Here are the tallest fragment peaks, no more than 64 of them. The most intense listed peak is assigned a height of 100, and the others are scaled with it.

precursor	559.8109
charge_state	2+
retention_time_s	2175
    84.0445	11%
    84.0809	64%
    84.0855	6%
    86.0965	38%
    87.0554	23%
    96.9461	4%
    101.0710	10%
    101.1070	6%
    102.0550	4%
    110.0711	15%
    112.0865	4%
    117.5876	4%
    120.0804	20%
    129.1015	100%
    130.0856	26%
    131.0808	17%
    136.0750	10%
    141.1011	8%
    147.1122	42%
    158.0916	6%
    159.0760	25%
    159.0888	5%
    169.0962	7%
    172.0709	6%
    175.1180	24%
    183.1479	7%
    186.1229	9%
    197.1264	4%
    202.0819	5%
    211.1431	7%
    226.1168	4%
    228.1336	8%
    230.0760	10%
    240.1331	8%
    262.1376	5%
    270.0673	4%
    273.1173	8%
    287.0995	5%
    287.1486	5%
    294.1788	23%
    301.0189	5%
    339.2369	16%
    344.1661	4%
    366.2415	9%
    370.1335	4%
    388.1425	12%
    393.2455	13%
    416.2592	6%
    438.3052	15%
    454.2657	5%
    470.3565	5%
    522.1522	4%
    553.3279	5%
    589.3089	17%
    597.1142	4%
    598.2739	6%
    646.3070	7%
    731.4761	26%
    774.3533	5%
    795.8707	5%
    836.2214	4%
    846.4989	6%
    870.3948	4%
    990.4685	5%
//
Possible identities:
1) TGNDPLKVFK: confident
Modifications: none; Chemical formula: C51H83N13O15; Share of listed intensity explained: 64%; Backbone bonds with an ion: 7 of 9; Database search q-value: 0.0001; Source protein: Small ribosomal subunit protein uS7 (rpsG, A0A0K2G9L3); Taxon: Nitrospira moscoviensis; Observed mass: 1117.607 Da
Assigned peaks:
- 84.0809: Imm-K-NH3
- 86.0965: Imm-L/I
- 87.0554: Imm-N
- 101.1070: Imm-K
- 120.0804: Imm-F
- 129.1015: y1-H2O
- 130.0856: y1-NH3
- 131.0808: a2
- 147.1122: y1
- 159.0760: b2
- 273.1173: b3
- 294.1788: y2
- 339.2369: internal-PLK
- 366.2415: y6(2+)
- 370.1335: b4-H2O
- 388.1425: b4
- 393.2455: y3
- 438.3052: internal-PLKV
- 454.2657: internal-DPLK
- 598.2739: b6
- 731.4761: y6
- 846.4989: y7

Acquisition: Source species: Nitrospira moscoviensis. Sample conditions: run type: fraction series; strain: M-1; genome: NZ_CP011801.1; material: cells; medium: NOB mineral salts medium with nitrite; setting: membrane bioreactor, steady state; extract: soluble protein fraction, high pH reversed-phase fractionated; fraction: high pH fraction 4. Enzyme: trypsin. Acquisition instrument: Q Exactive.